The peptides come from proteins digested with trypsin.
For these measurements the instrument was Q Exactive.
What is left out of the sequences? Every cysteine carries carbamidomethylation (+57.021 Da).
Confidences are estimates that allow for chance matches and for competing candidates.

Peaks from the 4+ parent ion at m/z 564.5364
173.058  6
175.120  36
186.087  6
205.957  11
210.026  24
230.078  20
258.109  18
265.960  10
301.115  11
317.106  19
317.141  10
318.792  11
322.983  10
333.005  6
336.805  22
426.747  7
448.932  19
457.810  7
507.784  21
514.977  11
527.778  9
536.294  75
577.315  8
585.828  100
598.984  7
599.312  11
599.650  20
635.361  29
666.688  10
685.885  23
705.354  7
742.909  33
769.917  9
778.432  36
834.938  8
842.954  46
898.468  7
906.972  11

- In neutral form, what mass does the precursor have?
  By the relation M = (m/z − 1.00728) × 4, M is 2254.116 Da.

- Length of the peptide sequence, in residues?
  It has 23 residues.

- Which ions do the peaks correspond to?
  y1 = 175.12, y9^2+ = 507.78, y10^2+ = 536.29, y11^2+ = 585.83, y12^2+ = 635.36, y13^2+ = 685.89, y14^2+ = 742.91, y15^2+ = 778.43, y16^2+ = 842.95, y17^2+ = 906.97, y20^3+ = 666.69, b3 = 258.11, y10-17^2+ = 527.78, y11-17^2+ = 577.32, y15-17^2+ = 769.92, y17-17^2+ = 898.47, internal DG = 173.06, internal AN = 186.09, internal DGG = 230.08, internal ADGG = 301.12

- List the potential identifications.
  AADGGAQEANTVVGSASGRPQRR
Confidence in the match: 0.99
Could also be: -

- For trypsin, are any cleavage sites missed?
  The chain stayed uncut after R22, which makes 1.